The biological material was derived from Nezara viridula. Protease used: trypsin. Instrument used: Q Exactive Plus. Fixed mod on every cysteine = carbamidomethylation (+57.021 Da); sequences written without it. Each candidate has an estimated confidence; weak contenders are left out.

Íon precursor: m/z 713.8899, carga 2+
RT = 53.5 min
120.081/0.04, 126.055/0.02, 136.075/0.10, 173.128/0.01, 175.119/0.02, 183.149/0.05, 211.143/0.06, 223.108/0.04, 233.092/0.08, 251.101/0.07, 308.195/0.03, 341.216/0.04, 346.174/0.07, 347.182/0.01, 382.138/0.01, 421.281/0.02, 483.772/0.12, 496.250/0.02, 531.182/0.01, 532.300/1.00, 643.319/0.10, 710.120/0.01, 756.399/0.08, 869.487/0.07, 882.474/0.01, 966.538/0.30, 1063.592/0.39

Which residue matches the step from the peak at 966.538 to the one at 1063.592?
It works out to 97.054, which fits proline (P) (residue mass 97.053).

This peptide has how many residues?
The peptide is 12 residues long.

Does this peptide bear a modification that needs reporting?
Negative.

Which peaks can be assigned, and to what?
[(120.081, "Imm-F"), (136.075, "Imm-Y"), (175.119, "y1"), (183.149, "LP-28 internal"), (211.143, "LP internal"), (223.108, "a2"), (233.092, "b2-18"), (251.101, "b2"), (308.195, "LPP internal"), (346.174, "b3-18"), (421.281, "LPPL internal"), (483.772, "y8^2"), (496.250, "y4"), (532.300, "y9^2"), (643.319, "y5"), (756.399, "y6"), (869.487, "y7"), (966.538, "y8"), (1063.592, "y9")]

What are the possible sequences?
YSLPPLIFSAYR (confident, 99%)

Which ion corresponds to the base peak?
Assignment for m/z 532.300: y9^2, i.e. the last 9 residues (PPLIFSAYR), charge 2+.

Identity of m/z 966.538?
That's y8 at m/z 966.538, in other words the last 8 residues (PLIFSAYR), charge 1+.

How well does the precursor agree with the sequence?
The m/z calculates to 713.8901, so the error is -0.3 ppm.

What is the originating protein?
Vacuolar protein sorting-associated protein 35 (NEZAVI_LOCUS11469, A0A9P0HJ43), residues 528 to 539.